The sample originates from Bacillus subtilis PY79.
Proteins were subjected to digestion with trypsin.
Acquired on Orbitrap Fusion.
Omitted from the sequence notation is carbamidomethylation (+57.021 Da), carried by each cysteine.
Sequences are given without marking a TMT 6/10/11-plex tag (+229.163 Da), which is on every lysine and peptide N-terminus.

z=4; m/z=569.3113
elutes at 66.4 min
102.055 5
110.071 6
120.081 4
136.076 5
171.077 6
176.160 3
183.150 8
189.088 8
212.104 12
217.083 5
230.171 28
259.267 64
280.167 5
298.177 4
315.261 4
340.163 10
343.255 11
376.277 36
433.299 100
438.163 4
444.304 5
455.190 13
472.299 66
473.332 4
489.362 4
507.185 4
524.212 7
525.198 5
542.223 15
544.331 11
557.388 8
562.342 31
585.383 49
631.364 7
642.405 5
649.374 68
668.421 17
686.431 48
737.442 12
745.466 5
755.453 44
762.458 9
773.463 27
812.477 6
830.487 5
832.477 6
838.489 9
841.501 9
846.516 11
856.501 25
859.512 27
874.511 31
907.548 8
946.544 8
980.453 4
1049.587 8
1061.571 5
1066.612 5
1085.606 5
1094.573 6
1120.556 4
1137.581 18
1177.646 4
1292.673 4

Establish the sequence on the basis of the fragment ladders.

A precursor at m/z 569.3113 with charge 4+ means a neutral mass of 2273.216 Da.

Beginning at water plus a proton (19.018), read the y ions from the C-terminus:
y1 376.277: +357.259 = K(+229.16)
y2 433.299: +57.022 = G
y3 562.342: +129.043 = E
y4 649.374: +87.032 = S
y5 762.458: +113.084 = L/I
y6 859.512: +97.054 = P
y7 946.544: +87.032 = S
y8 1061.571: +115.027 = D
From the final y ion to the full peptide (MH+): 1212.65 = a stretch that the mass alone does not identify

b-ion ladder, read starting at the N-terminus, from a single proton (1.007):
b1 343.255: +342.248 = L/I with the terminal +229.16
b2 472.299: +129.044 = E
b3 585.383: +113.084 = L/I
b4 686.431: +101.048 = T
b5 773.463: +87.032 = S
b6 874.511: +101.048 = T
b8 1085.606: +211.095 = possibly N + P

From b 1085.606, y 1061.571 and the neutral mass: 128.05 = Q

So far the sequence reads LELTST[gap 211.095]QDSPLSEGK, with masses in place of the unread parts. L is written for L/I.

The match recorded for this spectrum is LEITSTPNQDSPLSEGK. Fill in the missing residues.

211.095: PN, 211.096 by calculation
Its calculated mass is 2273.216 Da, and the precursor gives 2273.216.

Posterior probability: 99%
Fragment annotation: {"immonium E": 102.055, "int(TS-H2O)": 171.077, "int(TS)": 189.088, "int(PN)": 212.104, "int(SE)": 217.083, "tag ion": 230.171, "int(SPL-H2O)": 280.167, "int(SPL)": 298.177, "a1+": 315.261, "int(PNQ)": 340.163, "b1+": 343.255, "y1+": 376.277, "y2+": 433.299, "a2+": 444.304, "int(PNQD)": 455.190, "b2+": 472.299, "int(PNQDS)": 542.223, "y3-H2O+": 544.331, "a3+": 557.388, "y3+": 562.342, "b3+": 585.383, "y4-H2O+": 631.364, "y4+": 649.374, "b4-H2O+": 668.421, "b4+": 686.431, "a5+": 745.466, "b5-H2O+": 755.453, "y5+": 762.458, "b5+": 773.463, "y6-H2O+": 841.501, "a6+": 846.516, "b6-H2O+": 856.501, "y6+": 859.512, "b6+": 874.511, "y7+": 946.544, "y8+": 1061.571, "b8+": 1085.606}